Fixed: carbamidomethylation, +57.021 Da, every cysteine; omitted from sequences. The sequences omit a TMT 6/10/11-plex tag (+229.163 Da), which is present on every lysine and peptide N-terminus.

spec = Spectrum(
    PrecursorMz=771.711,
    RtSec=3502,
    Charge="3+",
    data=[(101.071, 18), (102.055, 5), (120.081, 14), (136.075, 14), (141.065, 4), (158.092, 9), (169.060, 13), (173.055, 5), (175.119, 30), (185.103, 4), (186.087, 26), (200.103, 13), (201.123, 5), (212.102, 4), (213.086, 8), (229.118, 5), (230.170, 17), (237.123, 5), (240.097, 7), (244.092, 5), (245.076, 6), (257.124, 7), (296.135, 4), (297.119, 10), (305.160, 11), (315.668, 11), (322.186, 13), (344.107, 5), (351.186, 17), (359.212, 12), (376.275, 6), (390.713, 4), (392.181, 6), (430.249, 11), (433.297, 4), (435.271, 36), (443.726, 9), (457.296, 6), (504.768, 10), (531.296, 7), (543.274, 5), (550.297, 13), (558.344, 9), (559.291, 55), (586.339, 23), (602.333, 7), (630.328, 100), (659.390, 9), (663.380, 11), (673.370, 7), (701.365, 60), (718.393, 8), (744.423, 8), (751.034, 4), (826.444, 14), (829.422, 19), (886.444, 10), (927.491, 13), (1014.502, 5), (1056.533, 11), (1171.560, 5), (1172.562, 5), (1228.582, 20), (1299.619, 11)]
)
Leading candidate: EAEAAQGQAGDETYLDIFR
How sure: firm
Modifications: only the fixed ones; Molecular formula: C97[13C]4H154N25[15N]O36; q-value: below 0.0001; Protein: Arf-GAP with coiled-coil, ANK repeat and PH domain-containing protein 1 (Acap1, Q8K2H4); Organism: Mus musculus; Precursor neutral mass: 2312.111 Da; Residues whose order the peaks leave open: none
Fragment assignments: 630.328 = b4 | 701.365 = b5 | 559.291 = b3 | 435.271 = y3 | 175.119 = y1 | 186.087 = QG internal | 1228.582 = y10 | 829.422 = b6 | 101.071 = immonium Q | 230.170 = intact tag | 120.081 = immonium F | 136.075 = immonium Y | 826.444 = y6 | 927.491 = y7 | 550.297 = y4 | 322.186 = y2 | 200.103 = AQ internal | 359.212 = b1 | 305.160 = y2-NH3 | 1056.533 = y8 | 663.380 = y5 | 430.249 = b2 | 1299.619 = y11 | 886.444 = b7 | 158.092 = y1-NH3 | 602.333 = a4 | 673.370 = a5 | 531.296 = a3 | 257.124 = AQG internal | 245.076 = DE internal | 392.181 = YLD internal | 1172.562 = y9 iso1 | 1171.560 = y9 | 1014.502 = b8 | 201.123 = LD-CO internal | 244.092 = AGD internal | 229.118 = LD internal | 102.055 = immonium E | 173.055 = GD internal

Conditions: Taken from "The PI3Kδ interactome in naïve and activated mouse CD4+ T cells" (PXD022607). The sample is from Mus musculus. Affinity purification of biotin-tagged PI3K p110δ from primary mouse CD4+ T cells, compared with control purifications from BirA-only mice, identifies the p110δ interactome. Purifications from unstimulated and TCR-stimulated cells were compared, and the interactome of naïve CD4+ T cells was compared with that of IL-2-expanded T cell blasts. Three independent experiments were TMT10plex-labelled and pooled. enzyme=trypsin. Mass spectrometer Q Exactive Plus, fragmentation HCD.